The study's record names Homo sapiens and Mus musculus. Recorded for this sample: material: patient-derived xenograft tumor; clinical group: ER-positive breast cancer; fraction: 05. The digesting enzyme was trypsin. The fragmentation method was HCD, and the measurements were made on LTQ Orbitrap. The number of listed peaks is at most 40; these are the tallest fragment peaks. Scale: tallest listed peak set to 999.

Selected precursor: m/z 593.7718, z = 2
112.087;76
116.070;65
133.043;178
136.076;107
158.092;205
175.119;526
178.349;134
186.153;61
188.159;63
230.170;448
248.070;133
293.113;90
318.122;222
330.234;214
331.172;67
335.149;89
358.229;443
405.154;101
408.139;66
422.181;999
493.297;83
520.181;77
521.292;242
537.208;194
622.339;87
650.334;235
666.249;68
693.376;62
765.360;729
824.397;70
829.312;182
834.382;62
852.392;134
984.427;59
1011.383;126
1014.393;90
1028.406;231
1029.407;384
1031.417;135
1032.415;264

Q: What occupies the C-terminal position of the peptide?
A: R, that is, arginine.

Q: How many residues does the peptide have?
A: Peptide length = 7 residues.

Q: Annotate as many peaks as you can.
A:
112.087  imm. R-NH3
133.043  imm. C(cam)
136.076  imm. Y
158.092  y1-NH3
175.119  y1
230.170  cleaved tag
248.070  int. SC(cam)
293.113  int. YE
318.122  y2-NH3
330.234  a1
335.149  y2
358.229  b1
405.154  y3-NH3
408.139  int. YED
422.181  y3
493.297  a2
520.181  y4-NH3
521.292  b2
537.208  y4
622.339  a3
650.334  b3
666.249  y5
765.360  b4
824.397  a5
829.312  y6
834.382  b5-H2O
852.392  b5

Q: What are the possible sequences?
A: (tmt)-QYEDSC(cam)R
Posterior probability: 99%

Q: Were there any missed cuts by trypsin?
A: No site was missed.